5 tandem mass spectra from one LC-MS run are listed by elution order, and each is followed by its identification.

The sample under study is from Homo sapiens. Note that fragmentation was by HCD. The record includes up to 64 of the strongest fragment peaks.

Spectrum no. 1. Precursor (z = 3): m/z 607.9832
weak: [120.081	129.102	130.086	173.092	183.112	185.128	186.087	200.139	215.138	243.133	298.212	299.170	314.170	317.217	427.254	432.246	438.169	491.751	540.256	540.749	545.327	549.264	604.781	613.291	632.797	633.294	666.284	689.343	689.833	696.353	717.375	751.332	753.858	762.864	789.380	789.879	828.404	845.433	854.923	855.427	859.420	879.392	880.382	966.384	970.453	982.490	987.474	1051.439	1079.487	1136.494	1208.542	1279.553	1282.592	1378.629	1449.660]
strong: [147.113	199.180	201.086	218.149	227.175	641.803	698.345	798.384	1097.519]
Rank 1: IIAEIGQN(deam)HQGDLDVAK
Reliability: 0.99
Modified residues: deamidation on N8 | Monoisotopic mass: 1820.9268 Da | Protein: N-acetylneuraminate-9-phosphate synthase (NANS, Q9NR45)
Fragment annotation: 199.180 (a2), 798.384 (y15²⁺), 227.175 (b2), 698.345 (y13²⁺), 641.803 (y12²⁺), 218.149 (y2), 1097.519 (y10), 201.086 (internal AE), 147.113 (y1), 129.102 (y1-H2O), 200.139 (y2-H2O), 317.217 (y3), 717.375 (y7), 314.170 (internal IAE), 545.327 (y5), 789.879 (y15-H2O²⁺ 13C), 982.490 (y9), 845.433 (y8), 1282.592 (y12), 130.086 (y1-NH3), 753.858 (y14-H2O²⁺), 762.864 (y14²⁺), 689.833 (y13-NH3²⁺), 298.212 (b3), 828.404 (y8-NH3), 855.427 (y16²⁺ 13C), 789.380 (y15-H2O²⁺), 173.092 (internal AE-CO), 427.254 (b4), 185.128 (internal IA), 549.264 (y10²⁺), 491.751 (y9²⁺), 633.294 (y12-NH3²⁺), 689.343 (y13-H2O²⁺), 540.256 (y10-H2O²⁺), 299.170 (internal IGQ), 854.923 (y16²⁺), 604.781 (y11-NH3²⁺), 215.138 (internal EI-CO), 540.749 (y10-NH3²⁺), 438.169 (internal GQN(deam)H), 613.291 (y11²⁺), 632.797 (y12-H2O²⁺), 432.246 (y4), 1208.542 (y11-NH3), 186.087 (internal GQ), 243.133 (internal EI)

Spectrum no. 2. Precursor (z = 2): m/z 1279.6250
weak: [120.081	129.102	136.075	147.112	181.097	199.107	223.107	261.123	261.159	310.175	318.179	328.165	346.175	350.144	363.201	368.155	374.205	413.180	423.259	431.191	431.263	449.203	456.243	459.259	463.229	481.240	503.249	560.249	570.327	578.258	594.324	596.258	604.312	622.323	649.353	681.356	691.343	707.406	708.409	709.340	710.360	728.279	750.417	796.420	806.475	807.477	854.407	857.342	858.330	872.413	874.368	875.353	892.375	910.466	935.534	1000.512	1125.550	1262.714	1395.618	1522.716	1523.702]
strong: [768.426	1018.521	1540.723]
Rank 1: (carb)-ELNVPFFKVGSGDTNNFPYLEK
Reliability: 0.90
Modified residues: carbamylation on the N-terminus | Monoisotopic mass: 2557.2489 Da | Protein: N-acetylneuraminate-9-phosphate synthase (NANS, Q9NR45)
Fragment annotation: 1540.723 (y14), 649.353 (y5), 1523.702 (y14-NH3), 481.240 (b4-H2O), 796.420 (y6), 1125.550 (y9), 622.323 (b11-H2O²⁺), 503.249 (internal PYLE), 147.112 (y1), 261.123 (internal PY), 910.466 (y7), 1000.512 (b8-H2O), 1522.716 (y14-H2O), 129.102 (y1-H2O), 136.075 (imm(Y)), 120.081 (imm(F)), 374.205 (internal PYL)

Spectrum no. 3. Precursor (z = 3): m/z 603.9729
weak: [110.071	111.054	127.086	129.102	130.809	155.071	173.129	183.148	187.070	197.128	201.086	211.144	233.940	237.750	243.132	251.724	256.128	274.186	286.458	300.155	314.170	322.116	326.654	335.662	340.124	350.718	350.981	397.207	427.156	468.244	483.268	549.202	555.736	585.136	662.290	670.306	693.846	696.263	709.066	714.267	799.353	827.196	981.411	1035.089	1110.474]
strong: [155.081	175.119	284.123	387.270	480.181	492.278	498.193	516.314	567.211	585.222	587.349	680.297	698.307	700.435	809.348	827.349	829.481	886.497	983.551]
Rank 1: SDHSASLEPGELAELVR
Reliability: 0.90
Modified residues: none | Monoisotopic mass: 1808.8905 Da | Protein: N-acetylneuraminate-9-phosphate synthase (NANS, Q9NR45)
Fragment annotation: 587.349 (y5), 492.278 (y9²⁺), 827.349 (b8), 886.497 (y8), 983.551 (y9), 700.435 (y6), 284.123 (internal EPG), 516.314 (y4), 680.297 (b7-H2O), 585.222 (b6), 155.081 (internal PG), 175.119 (y1), 829.481 (y7), 480.181 (b5-H2O), 567.211 (b6-H2O), 387.270 (y3), 698.307 (b7), 498.193 (b5), 809.348 (b8-H2O), 397.207 (internal LEPG), 340.124 (b3), 1110.474 (b11), 427.156 (b4), 274.186 (y2), 322.116 (b3-H2O), 799.353 (a8), 314.170 (internal ELA), 110.071 (imm(H)), 468.244 (internal PGELA), 243.132 (internal LE), 127.086 (internal PG-CO), 483.268 (y9-H2O²⁺), 555.736 (b11²⁺), 187.070 (internal GE), 300.155 (internal GEL), 350.718 (y6²⁺), 201.086 (internal AE)

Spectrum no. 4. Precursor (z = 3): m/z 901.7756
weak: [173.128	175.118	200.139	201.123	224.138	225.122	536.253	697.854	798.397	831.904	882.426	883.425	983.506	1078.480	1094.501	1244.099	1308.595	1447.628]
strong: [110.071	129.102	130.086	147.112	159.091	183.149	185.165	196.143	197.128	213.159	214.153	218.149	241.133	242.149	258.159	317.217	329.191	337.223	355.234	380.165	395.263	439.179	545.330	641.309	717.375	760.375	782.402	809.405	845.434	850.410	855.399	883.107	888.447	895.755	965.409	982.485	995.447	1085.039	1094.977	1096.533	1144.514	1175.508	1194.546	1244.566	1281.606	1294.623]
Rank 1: VGGQHPC(cam)FIIAEIGQNHQGDLDVAK
Reliability: 0.90
Modified residues: carbamidomethylation on C7 | Monoisotopic mass: 2702.3235 Da | Protein: N-acetylneuraminate-9-phosphate synthase (NANS, Q9NR45)
Fragment annotation: 129.102 (a2), 110.071 (imm(H)), 147.112 (y1), 218.149 (y2), 545.330 (y5), 130.086 (y1-NH3), 982.485 (y9), 317.217 (y3), 717.375 (y7), 845.434 (y8), 641.309 (y12²⁺), 380.165 (internal QNH), 1096.533 (y10), 1281.606 (y12), 200.139 (y2-H2O), 697.854 (y13²⁺), 201.123 (y2-NH3)

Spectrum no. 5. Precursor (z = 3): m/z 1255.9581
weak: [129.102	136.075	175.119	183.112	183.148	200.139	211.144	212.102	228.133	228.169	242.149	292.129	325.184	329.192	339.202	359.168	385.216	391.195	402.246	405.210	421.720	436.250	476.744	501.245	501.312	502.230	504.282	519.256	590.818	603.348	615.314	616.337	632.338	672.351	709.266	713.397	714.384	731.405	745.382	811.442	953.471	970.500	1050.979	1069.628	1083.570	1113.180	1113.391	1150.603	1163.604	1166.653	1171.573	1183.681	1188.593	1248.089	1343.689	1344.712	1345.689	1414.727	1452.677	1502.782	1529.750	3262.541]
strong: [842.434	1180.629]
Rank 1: VYQIVK(ac)PLNPNFC(cam)FLQC(cam)TSAYPLQPEDVNLR
Reliability: 0.90
Modified residues: acetylation on K6, carbamidomethylation on C13 and carbamidomethylation on C17 | Monoisotopic mass: 3764.8695 Da | Protein: N-acetylneuraminate-9-phosphate synthase (NANS, Q9NR45)
Fragment annotation: 842.434 (y7), 1180.629 (y10), 501.312 (y4), 616.337 (y5), 970.500 (y8), 1343.689 (y11), 339.202 (internal PLQ), 183.148 (internal PL-CO), 590.818 (y10²⁺), 292.129 (internal YQ), 211.144 (internal PL), 200.139 (internal LN-CO), 136.075 (imm(Y)), 402.246 (y3), 953.471 (y8-NH3), 1414.727 (y12), 175.119 (y1), 391.195 (b3), 421.720 (y7²⁺), 745.382 (y6), 325.184 (internal PLN), 228.133 (internal LN), 476.744 (y8-H2O²⁺), 672.351 (y11²⁺), 1083.570 (y9), 242.149 (internal QI), 212.102 (internal NP), 436.250 (internal PLQP), 1163.604 (y10-NH3), 504.282 (b4), 603.348 (b5), 359.168 (internal PNF), 385.216 (y3-NH3), 405.210 (internal YQI)